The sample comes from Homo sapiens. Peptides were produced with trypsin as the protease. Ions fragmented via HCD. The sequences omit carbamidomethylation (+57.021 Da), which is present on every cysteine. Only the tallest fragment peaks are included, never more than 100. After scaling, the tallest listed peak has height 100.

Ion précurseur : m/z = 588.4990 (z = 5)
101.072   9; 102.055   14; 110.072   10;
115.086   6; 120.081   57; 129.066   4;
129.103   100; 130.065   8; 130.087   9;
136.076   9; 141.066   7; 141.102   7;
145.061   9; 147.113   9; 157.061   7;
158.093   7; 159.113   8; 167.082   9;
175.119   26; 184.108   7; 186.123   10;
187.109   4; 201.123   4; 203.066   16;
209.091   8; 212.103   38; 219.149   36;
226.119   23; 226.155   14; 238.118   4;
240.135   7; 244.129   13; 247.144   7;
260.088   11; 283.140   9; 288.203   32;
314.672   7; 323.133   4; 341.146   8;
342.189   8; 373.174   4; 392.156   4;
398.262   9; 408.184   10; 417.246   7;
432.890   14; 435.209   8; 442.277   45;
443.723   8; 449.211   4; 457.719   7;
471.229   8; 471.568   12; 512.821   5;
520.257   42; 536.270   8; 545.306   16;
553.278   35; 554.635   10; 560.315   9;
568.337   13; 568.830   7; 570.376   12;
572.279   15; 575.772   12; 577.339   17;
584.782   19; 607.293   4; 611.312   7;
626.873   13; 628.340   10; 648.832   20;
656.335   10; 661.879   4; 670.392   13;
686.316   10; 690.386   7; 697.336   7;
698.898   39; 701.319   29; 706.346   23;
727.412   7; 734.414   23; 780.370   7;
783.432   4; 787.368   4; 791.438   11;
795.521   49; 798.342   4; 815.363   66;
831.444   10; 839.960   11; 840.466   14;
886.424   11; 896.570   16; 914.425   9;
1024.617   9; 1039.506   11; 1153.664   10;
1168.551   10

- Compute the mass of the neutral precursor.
  Result 2937.459 Da; calc: (m/z − 1.00728) × 5.

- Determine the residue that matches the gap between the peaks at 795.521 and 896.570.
  gap=101.049; residue=threonine (T); residue mass=101.048

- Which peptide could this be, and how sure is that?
  ANRTEENVSDGSPNAGSVEQTPKKPGLR
Est. probability: 99%

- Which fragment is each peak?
  b7 (815.363); y7 (795.521); y4 (442.277); y13++ (698.898); y2 (288.203); b6 (701.319); y1 (175.119); internal GSV-H2O (226.119); y14++ (734.414); y10++ (577.339); y8 (896.570); b5 (572.279); E immonium (102.055); y16++ M+1 (840.466); y11++ (626.873); y10-H2O++ (568.337); y12++ (670.392); internal GSV (244.129); y5 (570.376); y15++ (791.438); y16++ (839.960); internal SDG (260.088); y16-NH3++ (831.444); b7++ (408.184); y10 (1153.664); y7++ (398.262); internal PNA (283.140); Q immonium (101.072); b8 (914.425); y16+++ (560.315); y9 (1024.617); b3 (342.189); y13-NH3++ (690.386); b8++ (457.719); y10-NH3++ (568.830); a2 (158.093); y9++ (512.821); b8-NH3++ (449.211); b7-NH3 (798.342); a7 (787.368); y12-NH3++ (661.879); internal GSVE (373.174)

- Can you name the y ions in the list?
  y1, y2, y4, y5, y7, y8, y9, y10, y11, y12, y13, y14, y15 and y16.

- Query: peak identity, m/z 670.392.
  That peak, m/z 670.392, is y12++: the last 12 residues (SVEQTPKKPGLR), charge 2+.

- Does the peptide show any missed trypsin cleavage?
  The enzyme failed to cut after R3 and K23, giving a count of 2.

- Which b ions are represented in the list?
  b3, b5, b6, b7 and b8.